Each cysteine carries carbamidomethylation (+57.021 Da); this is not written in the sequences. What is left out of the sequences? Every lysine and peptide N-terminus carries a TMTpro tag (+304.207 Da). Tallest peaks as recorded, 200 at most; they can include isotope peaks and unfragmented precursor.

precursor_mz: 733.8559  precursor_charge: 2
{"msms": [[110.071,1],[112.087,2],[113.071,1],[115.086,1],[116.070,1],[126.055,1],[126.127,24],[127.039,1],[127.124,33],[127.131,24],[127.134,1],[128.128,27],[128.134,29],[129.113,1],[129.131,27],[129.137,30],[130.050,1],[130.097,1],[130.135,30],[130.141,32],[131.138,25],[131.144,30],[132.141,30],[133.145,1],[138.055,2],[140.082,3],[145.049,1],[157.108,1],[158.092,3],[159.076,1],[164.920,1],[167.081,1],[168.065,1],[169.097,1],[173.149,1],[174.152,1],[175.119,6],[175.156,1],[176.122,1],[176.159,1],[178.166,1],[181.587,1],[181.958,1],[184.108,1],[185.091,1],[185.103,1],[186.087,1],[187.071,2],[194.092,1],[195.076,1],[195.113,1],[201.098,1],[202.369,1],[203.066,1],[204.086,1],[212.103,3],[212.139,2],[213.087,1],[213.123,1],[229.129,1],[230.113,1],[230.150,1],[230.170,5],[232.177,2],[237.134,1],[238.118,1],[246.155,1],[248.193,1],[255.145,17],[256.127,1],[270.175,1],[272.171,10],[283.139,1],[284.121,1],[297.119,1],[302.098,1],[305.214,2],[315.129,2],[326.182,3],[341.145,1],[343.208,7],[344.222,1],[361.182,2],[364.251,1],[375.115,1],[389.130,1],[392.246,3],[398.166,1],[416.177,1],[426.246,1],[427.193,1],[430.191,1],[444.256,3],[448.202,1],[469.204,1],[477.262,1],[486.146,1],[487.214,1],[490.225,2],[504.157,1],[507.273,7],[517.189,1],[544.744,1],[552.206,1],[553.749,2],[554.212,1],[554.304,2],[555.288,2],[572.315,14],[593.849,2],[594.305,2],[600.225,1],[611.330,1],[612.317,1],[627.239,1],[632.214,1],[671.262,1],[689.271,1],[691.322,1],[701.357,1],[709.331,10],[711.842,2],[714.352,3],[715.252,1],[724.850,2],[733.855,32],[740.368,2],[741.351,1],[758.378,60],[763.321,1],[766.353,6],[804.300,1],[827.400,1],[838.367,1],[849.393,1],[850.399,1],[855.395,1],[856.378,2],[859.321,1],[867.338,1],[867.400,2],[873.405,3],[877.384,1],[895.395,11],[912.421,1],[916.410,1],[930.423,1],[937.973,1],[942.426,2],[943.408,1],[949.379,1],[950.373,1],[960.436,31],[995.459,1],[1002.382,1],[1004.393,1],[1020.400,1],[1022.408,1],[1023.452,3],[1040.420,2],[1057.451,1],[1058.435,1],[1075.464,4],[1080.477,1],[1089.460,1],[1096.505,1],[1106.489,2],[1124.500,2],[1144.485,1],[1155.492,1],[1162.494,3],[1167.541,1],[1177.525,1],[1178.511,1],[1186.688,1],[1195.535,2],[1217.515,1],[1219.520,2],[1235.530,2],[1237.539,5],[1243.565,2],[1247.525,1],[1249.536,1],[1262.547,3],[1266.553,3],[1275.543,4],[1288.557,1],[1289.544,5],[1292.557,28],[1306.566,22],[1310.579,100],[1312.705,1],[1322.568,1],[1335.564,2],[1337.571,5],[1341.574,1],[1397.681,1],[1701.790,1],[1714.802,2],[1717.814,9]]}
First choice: SDSDGEQTAPR
Probability: 99%
Could also be: none
Mods: only the fixed ones | Chemical formula: C52[13C]7H96N16[15N]2O25 | Calculated mass: 1465.6970 Da | Intensity explained: 69% | Bond coverage: 10 of 10 | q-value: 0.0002
Assignments:
  175.12 y1
  272.17 y2
  343.21 y3
  444.26 y4
  572.32 y5
  701.36 y6
  758.38 y7
  873.41 y8
  960.44 y9
  1075.46 y10
  392.25 b1
  507.27 b2
  594.31 b3
  709.33 b4
  766.35 b5
  895.40 b6
  1023.45 b7
  1124.50 b8
  1195.54 b9
  157.11 y1-H2O
  158.09 y1-NH3
  255.15 y2-NH3
  326.18 y3-NH3
  426.25 y4-H2O
  554.30 y5-H2O
  555.29 y5-NH3
  740.37 y7-H2O
  741.35 y7-NH3
  855.40 y8-H2O
  856.38 y8-NH3
  942.43 y9-H2O
  943.41 y9-NH3
  1057.45 y10-H2O
  1058.44 y10-NH3
  691.32 b4-H2O
  877.38 b6-H2O
  1106.49 b8-H2O
  1177.53 b9-H2O
  1178.51 b9-NH3
  364.25 a1
  867.40 a6
  995.46 a7
  1096.51 a8
  1167.54 a9
  724.85 prec-H2O++
  733.86 prec++
  159.08 int(GE-CO)
  169.10 int(AP)
  187.07 int(GE)
  203.07 int(DS)
  212.10 int(QT-H2O)
  230.11 int(QT)
  297.12 int(GEQ-H2O)
  302.10 int(DGE)
  315.13 int(GEQ)
  375.12 int(DSDG)
  389.13 int(SDGE)
  416.18 int(GEQT)
  430.19 int(EQTA)
  112.09 Imm-R-NH3
  129.11 Imm-R
  305.21 whole tag
  126.13 reporter
  127.12 reporter
  127.13 reporter
  127.13 reporter
  128.13 reporter
  128.13 reporter
  129.13 reporter
  129.14 reporter
  130.14 reporter
  130.14 reporter
  131.14 reporter
  131.14 reporter
  132.14 reporter
  133.15 reporter
  176.12 y1 isotope

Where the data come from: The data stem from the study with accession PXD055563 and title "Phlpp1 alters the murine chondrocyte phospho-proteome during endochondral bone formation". The sample was obtained from Mus musculus. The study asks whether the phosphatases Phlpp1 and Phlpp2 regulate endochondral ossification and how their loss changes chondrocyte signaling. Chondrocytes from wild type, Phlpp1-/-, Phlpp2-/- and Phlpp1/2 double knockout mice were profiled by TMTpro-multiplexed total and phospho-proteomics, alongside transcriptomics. The proteins were cleaved with trypsin. The measurements were made on Orbitrap Fusion Lumos.